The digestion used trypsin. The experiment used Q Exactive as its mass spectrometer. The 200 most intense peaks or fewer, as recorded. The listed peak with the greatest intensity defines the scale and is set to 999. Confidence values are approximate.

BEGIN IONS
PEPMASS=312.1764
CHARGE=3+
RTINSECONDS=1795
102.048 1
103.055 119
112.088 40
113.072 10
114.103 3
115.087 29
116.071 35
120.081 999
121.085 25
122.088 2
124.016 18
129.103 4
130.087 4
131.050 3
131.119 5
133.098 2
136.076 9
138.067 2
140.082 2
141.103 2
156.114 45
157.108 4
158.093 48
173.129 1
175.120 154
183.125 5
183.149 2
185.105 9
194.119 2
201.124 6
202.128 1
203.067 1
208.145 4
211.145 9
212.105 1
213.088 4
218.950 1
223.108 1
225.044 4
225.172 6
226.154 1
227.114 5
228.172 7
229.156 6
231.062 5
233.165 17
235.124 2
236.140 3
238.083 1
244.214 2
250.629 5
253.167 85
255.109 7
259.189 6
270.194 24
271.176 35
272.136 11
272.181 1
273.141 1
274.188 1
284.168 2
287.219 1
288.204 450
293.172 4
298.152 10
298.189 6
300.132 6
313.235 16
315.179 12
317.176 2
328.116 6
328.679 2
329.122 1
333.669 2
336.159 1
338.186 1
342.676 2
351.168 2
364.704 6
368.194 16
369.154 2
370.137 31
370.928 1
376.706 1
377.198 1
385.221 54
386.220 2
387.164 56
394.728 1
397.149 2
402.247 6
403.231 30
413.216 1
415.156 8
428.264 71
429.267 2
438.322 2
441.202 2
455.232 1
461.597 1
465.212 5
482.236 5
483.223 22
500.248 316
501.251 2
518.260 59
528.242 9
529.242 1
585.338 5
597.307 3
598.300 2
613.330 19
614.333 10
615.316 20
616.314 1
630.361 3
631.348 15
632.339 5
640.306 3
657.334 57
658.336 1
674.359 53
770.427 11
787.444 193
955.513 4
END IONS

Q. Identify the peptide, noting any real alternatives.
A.
1. FLRDDLR, probability 99%

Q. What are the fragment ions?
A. 120.081 immonium F, 288.204 y2, 500.248 y4-H2O, 787.444 y6, 175.120 y1, 518.260 y4, 657.334 y5-NH3, 387.164 int. RDD, 385.221 y3-H2O, 674.359 y5, 158.093 y1-NH3, 112.088 immonium R-NH3, 271.176 y2-NH3, 403.231 y3, 121.085 immonium F M+1, 270.194 y2-H2O, 233.165 a2, 272.136 int. RD, 250.629 y4-H2O²⁺, 231.062 int. DD, 157.108 y1-H2O, 501.251 y4-H2O M+1, 386.220 y3-H2O M+1, 328.679 y5-H2O²⁺, 122.088 immonium F M+2, 658.336 y5-NH3 M+1, 203.067 int. DD-CO, 273.141 int. RD M+1, 272.181 y2-NH3 M+1

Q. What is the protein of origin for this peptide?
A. Selenium-dependent molybdenum hydroxylase 1 (xdh, A0A0B7GUE1, Treponema phagedenis), residues 22 to 28.

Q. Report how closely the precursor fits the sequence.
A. m/z (calc) = 312.1750; error = +4.4 ppm.

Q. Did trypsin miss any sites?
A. Cleavage was missed after R3, for a total of 1.